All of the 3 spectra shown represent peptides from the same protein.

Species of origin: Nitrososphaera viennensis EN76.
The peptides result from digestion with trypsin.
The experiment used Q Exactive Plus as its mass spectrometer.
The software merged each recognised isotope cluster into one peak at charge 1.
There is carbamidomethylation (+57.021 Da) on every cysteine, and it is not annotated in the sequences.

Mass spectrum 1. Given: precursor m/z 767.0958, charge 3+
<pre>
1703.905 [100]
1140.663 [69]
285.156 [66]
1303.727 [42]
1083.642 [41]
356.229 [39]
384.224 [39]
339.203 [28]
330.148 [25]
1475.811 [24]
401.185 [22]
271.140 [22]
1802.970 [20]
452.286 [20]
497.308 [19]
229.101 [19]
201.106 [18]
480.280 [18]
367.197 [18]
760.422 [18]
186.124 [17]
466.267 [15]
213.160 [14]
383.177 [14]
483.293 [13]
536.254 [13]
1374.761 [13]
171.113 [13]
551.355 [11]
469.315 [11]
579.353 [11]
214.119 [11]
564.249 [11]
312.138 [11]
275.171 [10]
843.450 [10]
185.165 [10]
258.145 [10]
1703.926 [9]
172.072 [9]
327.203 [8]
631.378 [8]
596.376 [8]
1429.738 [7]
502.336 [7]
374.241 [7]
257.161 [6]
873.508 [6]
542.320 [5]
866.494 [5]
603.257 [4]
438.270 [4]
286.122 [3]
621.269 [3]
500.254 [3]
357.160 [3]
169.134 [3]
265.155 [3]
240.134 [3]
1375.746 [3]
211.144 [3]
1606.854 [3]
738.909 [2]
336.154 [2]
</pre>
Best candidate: LGNVLVPMTAYGPLIEEKVQK (confidence 0.99)
Interpreted peaks:
1703.905 y15
1140.663 y10
285.156 b3
1303.727 y11
1083.642 y9
356.229 y3-18
384.224 b4
330.148 int. PMT
1475.811 y13
401.185 int. PMTA
271.140 int. GNV
1802.970 y16
497.308 b5
229.101 int. PM
201.106 int. PM-28
480.280 b5-17
367.197 b4-17
760.422 y6
186.124 int. NV-28
213.160 int. VL
1374.761 y12
171.113 b2
469.315 a5
579.353 b6-17
214.119 int. NV
564.249 int. PMTAY
312.138 int. PMT-18
275.171 y2
843.450 y15-18^2
185.165 int. VL-28
258.145 y2-17
172.072 int. GN
327.203 int. NVL
631.378 y5
596.376 b6
502.336 y4
374.241 y3
257.161 a3
873.508 y7
542.320 y9^2
621.269 int. PMTAYG
211.144 int. PL
1606.854 y14
336.154 int. TAY

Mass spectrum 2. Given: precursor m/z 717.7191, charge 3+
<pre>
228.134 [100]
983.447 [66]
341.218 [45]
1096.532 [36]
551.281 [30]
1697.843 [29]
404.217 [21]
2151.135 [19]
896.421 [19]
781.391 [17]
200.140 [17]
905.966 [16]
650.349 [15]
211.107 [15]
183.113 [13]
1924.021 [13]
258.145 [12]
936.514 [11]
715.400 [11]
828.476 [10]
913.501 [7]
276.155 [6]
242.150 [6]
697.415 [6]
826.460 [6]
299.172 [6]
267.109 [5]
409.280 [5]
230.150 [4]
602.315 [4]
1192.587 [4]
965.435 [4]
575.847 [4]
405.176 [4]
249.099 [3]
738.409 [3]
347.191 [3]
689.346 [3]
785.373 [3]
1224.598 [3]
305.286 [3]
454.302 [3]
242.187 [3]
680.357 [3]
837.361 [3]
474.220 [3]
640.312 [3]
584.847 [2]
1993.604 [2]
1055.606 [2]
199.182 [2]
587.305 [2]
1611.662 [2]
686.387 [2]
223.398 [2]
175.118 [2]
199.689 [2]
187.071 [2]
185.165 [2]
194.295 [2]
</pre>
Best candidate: LNLLKDETKLSDMVFGAEK (confidence 0.99)
Interpreted peaks:
228.134 b2
983.447 y9
341.218 b3
1096.532 y10
551.281 y5
1697.843 y15
404.217 y4
2151.135 p
896.421 y8
781.391 y7
200.140 a2
905.966 y16^2
650.349 y6
211.107 b2-17
1924.021 y17
258.145 y2-18
276.155 y2
697.415 b6
826.460 b7
230.150 int. TK
965.435 y9-18
575.847 b10-18^2
405.176 int. FGAE
347.191 y3
785.373 y14^2
454.302 b4
242.187 int. LK
474.220 int. KDET
584.847 b10^2
1055.606 b9

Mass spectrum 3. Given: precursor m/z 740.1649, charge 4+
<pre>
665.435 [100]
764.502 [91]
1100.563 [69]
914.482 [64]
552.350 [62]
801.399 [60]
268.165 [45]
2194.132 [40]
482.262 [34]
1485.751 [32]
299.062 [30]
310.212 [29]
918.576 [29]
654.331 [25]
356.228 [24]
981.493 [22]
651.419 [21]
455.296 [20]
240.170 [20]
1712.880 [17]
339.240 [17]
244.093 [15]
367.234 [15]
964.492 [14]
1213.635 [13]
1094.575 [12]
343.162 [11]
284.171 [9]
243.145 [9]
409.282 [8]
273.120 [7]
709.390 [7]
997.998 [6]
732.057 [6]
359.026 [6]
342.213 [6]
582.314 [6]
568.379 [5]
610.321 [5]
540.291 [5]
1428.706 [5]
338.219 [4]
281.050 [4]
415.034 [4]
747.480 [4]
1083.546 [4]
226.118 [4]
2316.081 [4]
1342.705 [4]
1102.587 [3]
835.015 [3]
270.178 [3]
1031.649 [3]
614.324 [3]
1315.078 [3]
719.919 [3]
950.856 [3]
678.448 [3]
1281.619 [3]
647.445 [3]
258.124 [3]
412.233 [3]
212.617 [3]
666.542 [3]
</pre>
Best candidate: NKIPVIVPGIVDGAVGSQIWLFNQQHK (confidence 0.99)
Interpreted peaks:
665.435 b6
764.502 b7
1100.563 y8
914.482 y7
552.350 b5
801.399 y6
268.165 b5-17^2
2194.132 y20
482.262 int. PGIVD
1485.751 y12
310.212 int. IPV
918.576 b9
654.331 y5
356.228 b3
1712.880 y15
339.240 int. KIP
244.093 int. DGA
367.234 int. IVPG
1213.635 y9
343.162 int. VDGA
284.171 y2
243.145 b2
409.282 int. PVIV
273.120 int. GSQ
732.057 y20^3
540.291 y4
338.219 b3-18
747.480 b7-17
1083.546 y8-17
226.118 b2-17
412.233 y3

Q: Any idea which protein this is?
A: Deoxyhypusine synthase (dys2, A0A060HJS1).

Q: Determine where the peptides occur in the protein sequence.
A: LGNVLVPMTAYGPLIEEKVQK (132-152), NKIPVIVPGIVDGAVGSQIWLFNQQHK (190-216), LNLLKDETKLSDMVFGAEK (220-238).

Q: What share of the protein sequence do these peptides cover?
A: Of the 323 residues in the protein, the peptides cover 67, or 21%.